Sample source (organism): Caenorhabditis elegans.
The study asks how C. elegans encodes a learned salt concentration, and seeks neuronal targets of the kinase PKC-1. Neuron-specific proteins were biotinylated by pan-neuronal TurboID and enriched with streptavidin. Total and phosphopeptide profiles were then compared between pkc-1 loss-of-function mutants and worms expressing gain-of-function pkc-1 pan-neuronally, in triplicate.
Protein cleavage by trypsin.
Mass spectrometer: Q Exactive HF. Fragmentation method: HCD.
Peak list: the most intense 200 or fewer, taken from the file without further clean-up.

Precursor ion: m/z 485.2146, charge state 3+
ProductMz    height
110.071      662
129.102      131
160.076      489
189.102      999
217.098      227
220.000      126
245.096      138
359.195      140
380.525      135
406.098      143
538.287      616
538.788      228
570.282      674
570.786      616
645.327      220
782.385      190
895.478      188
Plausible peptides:
1) S[+79.9663]FPM[+15.9949]IHGGQEVR (90%)
Modifications: phosphorylation on S1 and oxidation on M4 | Chemical formula: C59H93N18O21PS | Monoisotopic mass: 1452.6221 Da | Precursor error: -0.1 ppm | Bond coverage: 4 of 11 | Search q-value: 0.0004 | Species: Caenorhabditis elegans
Fragment ions: 110.071 Imm-H | 217.098 b2-H3PO4 | 245.096 int(PM[+15.9949]) | 380.525 y10 3+ | 538.287 y10-CH4SO 2+ | 538.788 y10-CH4SO 2+ isotope | 570.282 y10 2+ | 570.786 y10 2+ isotope | 645.327 y6 | 782.385 y7 | 895.478 y8